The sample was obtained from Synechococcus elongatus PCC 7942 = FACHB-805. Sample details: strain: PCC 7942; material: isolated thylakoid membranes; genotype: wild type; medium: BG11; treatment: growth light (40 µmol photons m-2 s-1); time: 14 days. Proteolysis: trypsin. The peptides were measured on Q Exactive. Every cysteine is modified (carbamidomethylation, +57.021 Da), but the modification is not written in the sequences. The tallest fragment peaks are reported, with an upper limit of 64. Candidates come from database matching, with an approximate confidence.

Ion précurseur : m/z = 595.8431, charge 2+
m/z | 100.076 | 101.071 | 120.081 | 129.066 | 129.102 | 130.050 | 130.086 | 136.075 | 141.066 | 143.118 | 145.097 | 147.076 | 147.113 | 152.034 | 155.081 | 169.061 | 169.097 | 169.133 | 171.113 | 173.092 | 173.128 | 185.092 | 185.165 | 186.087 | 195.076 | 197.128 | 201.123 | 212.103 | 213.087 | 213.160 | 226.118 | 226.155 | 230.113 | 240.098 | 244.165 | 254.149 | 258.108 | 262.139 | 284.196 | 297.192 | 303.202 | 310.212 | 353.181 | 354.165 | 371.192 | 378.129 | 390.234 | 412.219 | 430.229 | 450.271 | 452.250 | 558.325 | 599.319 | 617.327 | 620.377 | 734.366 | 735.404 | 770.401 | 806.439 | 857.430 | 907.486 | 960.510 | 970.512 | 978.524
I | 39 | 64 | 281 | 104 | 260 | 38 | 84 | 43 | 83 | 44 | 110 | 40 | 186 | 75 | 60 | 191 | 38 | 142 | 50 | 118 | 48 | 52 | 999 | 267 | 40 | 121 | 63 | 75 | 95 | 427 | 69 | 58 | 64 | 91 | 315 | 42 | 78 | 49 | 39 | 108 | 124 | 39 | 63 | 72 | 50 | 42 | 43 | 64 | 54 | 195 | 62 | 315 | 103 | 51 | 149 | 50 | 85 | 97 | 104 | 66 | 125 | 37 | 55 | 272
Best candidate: LVATADGLFGVK
ID confidence: secure
Runners-up: none close
PTMs: none
Monoisotopic mass: 1189.6707 Da
Bond coverage: 8 of 11
Observed mass: 1189.672 Da
Peptide ends: one end was not made by the enzyme
Order taken from the database: L1-V2, G7-L8, G10-V11
Fragment annotation: F immonium (120.081) | y1-H2O+ (129.102) | y1-NH3+ (130.086) | internal-VA-CO (143.118) | internal-AT-CO (145.097) | y1+ (147.113) | internal-AT-H2O (155.081) | internal-VA (171.113) | internal-AT (173.092) | a2+ (185.165) | b2+ (213.160) | b3+ (284.196) | y3+ (303.202) | y4+ (450.271) | y6+ (620.377) | y7+ (735.404) | y8+ (806.439) | y9+ (907.486) | y10-H2O+ (960.510) | y10+ (978.524)